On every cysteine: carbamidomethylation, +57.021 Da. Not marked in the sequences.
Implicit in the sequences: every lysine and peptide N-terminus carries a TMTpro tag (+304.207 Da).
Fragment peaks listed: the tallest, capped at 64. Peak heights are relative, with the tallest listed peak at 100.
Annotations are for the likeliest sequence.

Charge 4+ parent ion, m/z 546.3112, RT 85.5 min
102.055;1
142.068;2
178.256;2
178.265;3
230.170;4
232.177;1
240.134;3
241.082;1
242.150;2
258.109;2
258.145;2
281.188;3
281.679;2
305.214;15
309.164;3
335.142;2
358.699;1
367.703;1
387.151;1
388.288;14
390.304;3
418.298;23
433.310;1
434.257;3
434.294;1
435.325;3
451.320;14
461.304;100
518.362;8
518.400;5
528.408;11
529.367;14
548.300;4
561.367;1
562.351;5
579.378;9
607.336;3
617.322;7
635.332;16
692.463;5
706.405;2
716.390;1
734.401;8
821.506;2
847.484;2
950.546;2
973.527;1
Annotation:
ion	m/z
Imm-E	102.055
int LGS-H2O	240.134
int LGS	258.145
y2-NH3++	281.679
tag ion	305.214
int QEE	387.151
y1-H2O	433.310
b1	434.257
y1-NH3	434.294
y1	451.320
b2	548.300
y2-H2O	561.367
y2-NH3	562.351
y2	579.378
a3	607.336
b3-H2O	617.322
b3	635.332
y3	692.463
a4	706.405
b4-H2O	716.390
b4	734.401
y4	821.506
b5	847.484
y5	950.546
b7-H2O	973.527
Potential peptides: {"ENSVLGSIQEELQK": "99%"}
Elemental formula: C82[13C]14H162N20[15N]4O32
Calculated mass: 2181.2138 Da
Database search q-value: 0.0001
Organism: Mus musculus
Precursor neutral mass: 2181.216 Da
Order not fixed by the main ion series: G6-Q9

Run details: Species sampled: Mus musculus. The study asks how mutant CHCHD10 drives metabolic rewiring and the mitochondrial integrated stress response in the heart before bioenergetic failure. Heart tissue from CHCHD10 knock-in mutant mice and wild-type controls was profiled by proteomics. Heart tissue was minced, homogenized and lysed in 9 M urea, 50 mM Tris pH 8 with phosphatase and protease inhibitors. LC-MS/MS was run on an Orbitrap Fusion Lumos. Conditions of this sample: material: heart. The digest was prepared with trypsin. The mass spectrometer used was Orbitrap Fusion Lumos, with HCD as the fragmentation method.